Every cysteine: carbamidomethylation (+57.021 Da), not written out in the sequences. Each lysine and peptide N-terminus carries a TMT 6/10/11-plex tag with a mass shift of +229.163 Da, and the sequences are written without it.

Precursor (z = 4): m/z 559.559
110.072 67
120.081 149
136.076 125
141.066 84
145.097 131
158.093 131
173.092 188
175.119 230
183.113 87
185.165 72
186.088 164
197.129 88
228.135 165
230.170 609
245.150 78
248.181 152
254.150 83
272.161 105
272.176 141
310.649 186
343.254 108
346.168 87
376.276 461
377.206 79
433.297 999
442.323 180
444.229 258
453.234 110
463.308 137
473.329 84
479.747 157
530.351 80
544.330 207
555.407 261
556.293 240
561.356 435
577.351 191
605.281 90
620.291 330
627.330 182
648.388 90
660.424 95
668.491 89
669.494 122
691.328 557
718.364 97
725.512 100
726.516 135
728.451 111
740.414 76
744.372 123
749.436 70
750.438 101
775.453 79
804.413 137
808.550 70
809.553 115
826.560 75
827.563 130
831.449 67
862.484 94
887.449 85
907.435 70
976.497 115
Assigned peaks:
376.276,y1 +K
433.297,y2 +G
561.356,y3 +Q
660.424,y4 +V
775.453,y5 +D
862.484,y6 +S
377.206,b1 +M[Oxidation]
620.291,b3 +QD
691.328,b4 +A
804.413,b5 +I
976.497,b7 +TA
544.330,y3-NH3
556.293,b3-CH4SO
627.330,b4-CH4SO
740.414,b5-CH4SO
887.449,b6-H2O
254.150,internal TAV-H2O
272.161,internal TAV
230.170,tag ion
Matches:
1) M[Oxidation]QDAITAVINASDVQGK, 0.99
PTMs: oxidation on M1
Calculated mass: 2234.1982 Da
Intensity explained: 47%
Bond coverage: 11 of 16
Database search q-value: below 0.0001
Source protein: Allophycocyanin beta chain (apcB, P06113)
Location: 1-17
Organism: Synechococcus sp.
Measured neutral mass: 2234.207 Da
Residues the ladder does not order: Q2-D3, T6-A7, V8-A11
Likely interfering peptide: LVILGTVTANSK, charge 3, m/z 558.69; its peaks: b2 442.323, y2 463.308, b3 555.407, y3 577.351, y4 648.388, b4 668.491, b5 725.512, y5 749.436, b6 826.560

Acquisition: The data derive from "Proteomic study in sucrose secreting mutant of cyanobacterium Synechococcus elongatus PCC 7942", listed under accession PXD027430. Origin (species): Synechococcus elongatus PCC 7942 = FACHB-805. Recorded for this sample: strain: PCC 7942. Peptides were generated by digestion with trypsin. Analysis was carried out on Q Exactive HF.